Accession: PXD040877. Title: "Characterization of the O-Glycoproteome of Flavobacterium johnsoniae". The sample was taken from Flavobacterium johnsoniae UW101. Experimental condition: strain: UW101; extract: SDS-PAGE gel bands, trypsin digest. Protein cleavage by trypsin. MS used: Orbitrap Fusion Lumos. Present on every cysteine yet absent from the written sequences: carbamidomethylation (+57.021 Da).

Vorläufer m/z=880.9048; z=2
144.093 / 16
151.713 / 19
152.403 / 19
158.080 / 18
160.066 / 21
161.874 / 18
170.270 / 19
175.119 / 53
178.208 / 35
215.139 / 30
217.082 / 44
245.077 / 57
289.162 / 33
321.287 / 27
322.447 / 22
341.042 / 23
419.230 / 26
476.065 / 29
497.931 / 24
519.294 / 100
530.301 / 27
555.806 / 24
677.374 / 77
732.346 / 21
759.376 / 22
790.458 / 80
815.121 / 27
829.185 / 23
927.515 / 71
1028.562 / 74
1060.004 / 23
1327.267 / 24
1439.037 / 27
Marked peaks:
- y6, 790.458
- y5, 677.374
- y8, 1028.562
- y7, 927.515
- b2, 245.077
- y1, 175.119
- a2, 217.082
- y2, 289.162
- y4, 530.301
Best hit: DEAGNDMTHLFQINR - very high, 99%
Error: +0.2 ppm; Share of listed intensity explained: 45%; Protein: Uncharacterized protein (Fjoh_3246, A5FEV3); Species: Flavobacterium johnsoniae; Measured neutral mass: 1759.795 Da